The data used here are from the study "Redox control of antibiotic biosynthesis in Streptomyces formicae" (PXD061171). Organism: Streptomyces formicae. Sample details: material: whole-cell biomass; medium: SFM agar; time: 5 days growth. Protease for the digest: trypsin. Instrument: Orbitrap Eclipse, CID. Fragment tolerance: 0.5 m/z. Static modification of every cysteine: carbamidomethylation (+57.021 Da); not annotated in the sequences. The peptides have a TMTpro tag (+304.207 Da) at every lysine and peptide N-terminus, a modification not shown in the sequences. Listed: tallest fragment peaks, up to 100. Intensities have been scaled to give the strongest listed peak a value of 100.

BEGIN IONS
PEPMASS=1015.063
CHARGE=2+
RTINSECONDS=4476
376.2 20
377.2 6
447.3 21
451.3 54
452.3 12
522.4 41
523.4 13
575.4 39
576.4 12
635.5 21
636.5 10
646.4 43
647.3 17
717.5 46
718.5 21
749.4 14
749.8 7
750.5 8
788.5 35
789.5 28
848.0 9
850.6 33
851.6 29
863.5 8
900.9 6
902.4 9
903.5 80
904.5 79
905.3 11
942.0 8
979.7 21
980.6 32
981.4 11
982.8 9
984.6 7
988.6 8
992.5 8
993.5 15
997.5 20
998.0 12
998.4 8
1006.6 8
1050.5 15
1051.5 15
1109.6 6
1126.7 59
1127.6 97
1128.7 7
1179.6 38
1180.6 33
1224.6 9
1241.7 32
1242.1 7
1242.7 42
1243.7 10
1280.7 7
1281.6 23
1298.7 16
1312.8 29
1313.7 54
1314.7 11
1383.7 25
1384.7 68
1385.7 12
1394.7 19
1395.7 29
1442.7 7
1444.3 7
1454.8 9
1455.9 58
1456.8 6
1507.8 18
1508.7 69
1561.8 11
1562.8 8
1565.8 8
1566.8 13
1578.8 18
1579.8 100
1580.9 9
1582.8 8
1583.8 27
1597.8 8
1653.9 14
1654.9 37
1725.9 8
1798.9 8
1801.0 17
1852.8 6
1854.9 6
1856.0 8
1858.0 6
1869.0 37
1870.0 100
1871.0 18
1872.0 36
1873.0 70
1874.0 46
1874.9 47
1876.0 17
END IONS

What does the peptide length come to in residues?
Its length is 14 residues.

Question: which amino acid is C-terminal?
Lysine [K].

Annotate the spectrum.
b1+ at 376.2, b1+ 13C at 377.2, b2+ at 447.3, y1+ at 451.3, y1+ 13C at 452.3, y2+ at 522.4, y2+ 13C at 523.4, b3+ at 575.4, b3+ 13C at 576.4, y3+ at 635.5, y3+ 13C at 636.5, b4+ at 646.4, b4+ 13C at 647.3, b5+ at 717.5, b5+ 13C at 718.5, y4+ at 749.4, b6+ at 788.5, y5+ at 850.6, b7+ at 903.5, y6+ at 979.7, b8+ at 1050.5, y7-NH3+ at 1109.6, y7+ at 1126.7, b9+ at 1179.6, b9+ 13C at 1180.6, y8-NH3+ at 1224.6, y8+ at 1241.7, b10+ at 1280.7, y9+ at 1312.8, y10+ at 1383.7, b11+ at 1394.7, y11+ at 1454.8, b12+ at 1507.8, b13-NH3+ at 1561.8, b13-NH3+ 13C at 1562.8, y12-NH3+ at 1565.8, b13+ at 1578.8, y12+ at 1582.8, y13+ at 1653.9

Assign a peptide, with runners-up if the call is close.
AAQAAADFETNLAK
Posterior probability: 99%

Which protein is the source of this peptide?
Cellulose-binding protein (J4032_07335, A0ABY3WIB8), residues 170 to 183; the same sequence is also encoded elsewhere (other genes: 1).

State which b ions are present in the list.
b1, b2, b3, b4, b5, b6, b7, b8, b9, b10, b11, b12 and b13.

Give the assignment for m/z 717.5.
You are looking at b5+ at m/z 717.5, which corresponds to the first 5 residues (AAQAA), charge 1+.

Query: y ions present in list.
y1, y2, y3, y4, y5, y6, y7, y8, y9, y10, y11, y12 and y13.